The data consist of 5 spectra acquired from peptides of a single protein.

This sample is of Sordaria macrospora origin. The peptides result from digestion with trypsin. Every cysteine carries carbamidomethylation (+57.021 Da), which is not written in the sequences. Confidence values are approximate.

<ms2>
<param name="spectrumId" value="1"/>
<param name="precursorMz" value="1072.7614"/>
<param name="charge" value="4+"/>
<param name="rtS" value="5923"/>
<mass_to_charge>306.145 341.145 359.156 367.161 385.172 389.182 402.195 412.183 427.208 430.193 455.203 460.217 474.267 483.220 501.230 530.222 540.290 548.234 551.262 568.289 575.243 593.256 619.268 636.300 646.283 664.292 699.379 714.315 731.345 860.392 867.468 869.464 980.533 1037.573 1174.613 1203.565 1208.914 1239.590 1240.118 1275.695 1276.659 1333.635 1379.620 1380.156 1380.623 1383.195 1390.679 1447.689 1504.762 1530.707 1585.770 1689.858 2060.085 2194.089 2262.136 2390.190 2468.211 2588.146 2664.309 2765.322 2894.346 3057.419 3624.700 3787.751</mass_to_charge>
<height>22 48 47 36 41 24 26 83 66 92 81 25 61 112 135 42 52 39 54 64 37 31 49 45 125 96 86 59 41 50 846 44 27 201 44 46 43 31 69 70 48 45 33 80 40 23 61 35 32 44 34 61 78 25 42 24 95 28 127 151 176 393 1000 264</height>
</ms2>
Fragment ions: 474.267 y4+; 699.379 y6+ +PQ; 867.468 y8+ +PA; 980.533 y9+ +I; 1037.573 y10+ +G; 1174.613 y11+ +H; 1275.695 y12+ +T; 1689.858 y15+ +WLD; 2060.085 y18+ +LKE; 2262.136 y20+ +SD; 2664.309 y23+ +WSE; 2765.322 y24+ +T; 1383.195 y24++; 2894.346 y25+ +E; 1447.689 y25++; 3057.419 y26+ +Y; 1585.770 y27++ +L; 3624.700 y31+; 1208.914 y31+++; 3787.751 y32+ +Y; 359.156 b4+; 430.193 b5+ +A; 501.230 b6+ +A; 664.292 b7+ +Y; 341.145 b4-H2O+; 412.183 b5-H2O+; 483.220 b6-H2O+; 646.283 b7-H2O+; 402.195 a5+; 636.300 a7+; 306.145 internal AAY; 389.182 internal AYPG; 455.203 internal PGNW; 568.289 internal PGNWL; 731.345 internal PGNWLY
Candidates, best first:
1) AGETAAYPGNWLYETWSESDLKEWLDTHGIPAPQPTTR - firm, 99%

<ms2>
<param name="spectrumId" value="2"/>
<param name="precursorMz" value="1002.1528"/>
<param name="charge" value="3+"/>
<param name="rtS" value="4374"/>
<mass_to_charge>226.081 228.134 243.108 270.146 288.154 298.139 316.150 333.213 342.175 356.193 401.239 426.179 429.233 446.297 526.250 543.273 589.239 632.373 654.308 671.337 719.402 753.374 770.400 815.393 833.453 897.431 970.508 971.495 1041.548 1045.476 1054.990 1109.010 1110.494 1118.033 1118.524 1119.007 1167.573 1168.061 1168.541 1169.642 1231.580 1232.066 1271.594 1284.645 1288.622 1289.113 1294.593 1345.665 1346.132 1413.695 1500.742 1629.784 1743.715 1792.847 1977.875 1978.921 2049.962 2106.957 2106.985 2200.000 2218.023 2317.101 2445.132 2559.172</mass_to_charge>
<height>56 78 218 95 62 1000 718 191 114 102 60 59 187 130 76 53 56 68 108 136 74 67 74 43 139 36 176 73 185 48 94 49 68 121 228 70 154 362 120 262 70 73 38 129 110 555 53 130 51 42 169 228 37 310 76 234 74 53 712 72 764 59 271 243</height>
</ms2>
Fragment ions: 333.213 y3+ +SVK; 446.297 y4+ +L; 632.373 y5+ +W; 719.402 y6+ +S; 833.453 y7+ +N; 970.508 y8+ +H; 1041.548 y9+ +A; 1169.642 y10+ +K; 1284.645 y11+ +D; 1413.695 y12+ +E; 1500.742 y13+ +S; 1629.784 y14+ +E; 815.393 y14++; 1792.847 y15+ +Y; 1978.921 y16+ +W; 2049.962 y17+ +A; 2106.985 y18+ +G; 1118.033 y19++ +Q; 1167.573 y20++ +V; 1231.580 y21++ +Q; 1288.622 y22++ +N; 316.150 b3+ +DSL; 429.233 b4+ +I; 543.273 b5+ +N; 671.337 b6+ +Q; 770.400 b7+ +V; 2559.172 b22+; 1045.476 y18-NH3++; 2218.023 y19-NH3+; 1109.010 y19-H2O++; 2317.101 y20-NH3+; 2445.132 y21-NH3+; 298.139 b3-H2O+; 526.250 b5-NH3+; 654.308 b6-NH3+; 753.374 b7-NH3+; 288.154 a3+; 401.239 a4+; 228.134 internal IN; 243.108 internal NQ; 342.175 internal NQV; 356.193 internal INQ
Candidates, best first:
1) DSLINQVQGAWYESEDKAHNSWLSVK - firm, 99%

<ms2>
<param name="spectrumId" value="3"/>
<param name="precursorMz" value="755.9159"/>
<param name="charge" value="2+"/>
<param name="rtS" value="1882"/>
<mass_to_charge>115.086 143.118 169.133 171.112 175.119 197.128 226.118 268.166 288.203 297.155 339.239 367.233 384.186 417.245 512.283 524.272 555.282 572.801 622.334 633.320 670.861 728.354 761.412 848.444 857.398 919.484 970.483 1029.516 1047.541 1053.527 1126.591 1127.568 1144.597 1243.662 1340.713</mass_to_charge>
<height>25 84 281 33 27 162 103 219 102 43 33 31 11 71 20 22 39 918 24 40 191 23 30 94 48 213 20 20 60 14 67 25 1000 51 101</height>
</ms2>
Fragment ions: 175.119 y1+ +R; 288.203 y2+ +L; 417.245 y3+ +E; 633.320 y5+ +TD; 761.412 y6+ +K; 848.444 y7+ +S; 919.484 y8+ +A; 1047.541 y9+ +Q; 524.272 y9++; 1144.597 y10+ +P; 572.801 y10++; 1243.662 y11+ +V; 622.334 y11++; 1340.713 y12+ +P; 670.861 y12++; 171.112 b2+ +GI; 268.166 b3+ +P; 367.233 b4+ +V; 1126.591 y10-H2O+; 1127.568 y10-NH3+; 143.118 a2+; 339.239 a4+; 169.133 internal PV-CO; 197.128 internal PV; 226.118 internal PQ; 297.155 internal PQA; 384.186 internal PQAS; 512.283 internal PQASK
Candidates, best first:
1) GIPVPQASKTDELR - firm, 99%

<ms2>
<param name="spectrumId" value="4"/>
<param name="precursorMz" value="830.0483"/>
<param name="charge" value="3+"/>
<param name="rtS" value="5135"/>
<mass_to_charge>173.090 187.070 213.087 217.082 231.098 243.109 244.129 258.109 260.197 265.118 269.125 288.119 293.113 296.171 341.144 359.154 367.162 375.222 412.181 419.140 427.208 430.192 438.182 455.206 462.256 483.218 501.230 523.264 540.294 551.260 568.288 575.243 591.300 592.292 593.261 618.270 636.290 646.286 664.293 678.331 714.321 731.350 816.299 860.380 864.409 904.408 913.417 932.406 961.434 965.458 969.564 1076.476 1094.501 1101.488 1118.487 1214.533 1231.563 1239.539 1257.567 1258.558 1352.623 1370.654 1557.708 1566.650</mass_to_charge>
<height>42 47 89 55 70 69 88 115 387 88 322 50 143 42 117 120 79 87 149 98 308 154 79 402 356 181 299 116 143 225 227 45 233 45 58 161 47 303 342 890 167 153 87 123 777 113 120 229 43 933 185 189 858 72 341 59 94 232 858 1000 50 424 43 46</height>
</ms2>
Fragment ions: 260.197 y2+ +LK; 375.222 y3+ +D; 462.256 y4+ +S; 591.300 y5+ +E; 678.331 y6+ +S; 864.409 y7+ +W; 965.458 y8+ +T; 1094.501 y9+ +E; 1257.567 y10+ +Y; 1370.654 y11+ +L; 258.109 b3+ +AGE; 359.154 b4+ +T; 430.192 b5+ +A; 501.230 b6+ +A; 664.293 b7+ +Y; 932.406 b10+ +PGN; 1118.487 b11+ +W; 1231.563 b12+ +L; 1076.476 y9-H2O+; 1239.539 y10-H2O+; 1352.623 y11-H2O+; 904.408 y15-NH3++; 341.144 b4-H2O+; 412.181 b5-H2O+; 483.218 b6-H2O+; 646.286 b7-H2O+; 1214.533 b12-NH3+; 187.070 internal GE; 213.087 internal ET-H2O; 217.082 internal SE; 231.098 internal ET; 244.129 internal TAA; 265.118 internal YE-CO; 269.125 internal PGN; 288.119 internal GET; 293.113 internal YE; 419.140 internal SESD; 455.206 internal PGNW; 568.288 internal PGNWL; 731.350 internal PGNWLY
Candidates, best first:
1) AGETAAYPGNWLYETWSESDLK - firm, 99%

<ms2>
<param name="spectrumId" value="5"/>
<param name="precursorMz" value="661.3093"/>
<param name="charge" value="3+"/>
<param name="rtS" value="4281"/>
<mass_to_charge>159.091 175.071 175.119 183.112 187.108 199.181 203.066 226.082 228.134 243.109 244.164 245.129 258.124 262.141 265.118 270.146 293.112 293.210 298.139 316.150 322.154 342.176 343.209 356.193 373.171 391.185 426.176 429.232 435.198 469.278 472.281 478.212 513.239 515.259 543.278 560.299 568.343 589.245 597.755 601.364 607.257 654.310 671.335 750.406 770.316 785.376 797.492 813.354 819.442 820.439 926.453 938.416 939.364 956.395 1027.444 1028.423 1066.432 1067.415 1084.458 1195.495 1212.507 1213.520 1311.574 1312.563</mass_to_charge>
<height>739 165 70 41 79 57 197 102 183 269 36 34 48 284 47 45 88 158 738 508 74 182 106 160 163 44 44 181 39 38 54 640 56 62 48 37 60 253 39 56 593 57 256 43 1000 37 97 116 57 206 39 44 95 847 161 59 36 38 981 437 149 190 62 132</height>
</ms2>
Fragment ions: 262.141 y2+ +DK; 391.185 y3+ +E; 478.212 y4+ +S; 607.257 y5+ +E; 770.316 y6+ +Y; 956.395 y7+ +W; 1027.444 y8+ +A; 1084.458 y9+ +G; 1212.507 y10+ +Q; 1311.574 y11+ +V; 203.066 b2+ +DS; 316.150 b3+ +L; 429.232 b4+ +I; 543.278 b5+ +N; 671.335 b6+ +Q; 373.171 y3-H2O+; 589.245 y5-H2O+; 939.364 y7-NH3+; 1066.432 y9-H2O+; 1067.415 y9-NH3+; 1195.495 y10-NH3+; 597.755 y10-H2O++; 298.139 b3-H2O+; 654.310 b6-NH3+; 175.071 a2+; 228.134 internal IN; 243.109 internal NQ; 258.124 internal AW; 265.118 internal YE-CO; 293.112 internal YE; 342.176 internal NQV; 356.193 internal INQ; 469.278 internal LINQ; 159.091 imm W; 1213.520 y10+ M+1
Candidates, best first:
1) DSLINQVQGAWYESEDK - firm, 99%

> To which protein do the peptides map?
MSC1 protein (SMACR_07332, A0A8S8ZCX6).

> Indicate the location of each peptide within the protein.
DSLINQVQGAWYESEDK (100-116), DSLINQVQGAWYESEDKAHNSWLSVK (100-125), AGETAAYPGNWLYETWSESDLK (172-193), AGETAAYPGNWLYETWSESDLKEWLDTHGIPAPQPTTR (172-209), GIPVPQASKTDELR (348-361).

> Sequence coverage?
The peptides include 78 of the 561 residues of the protein (14%).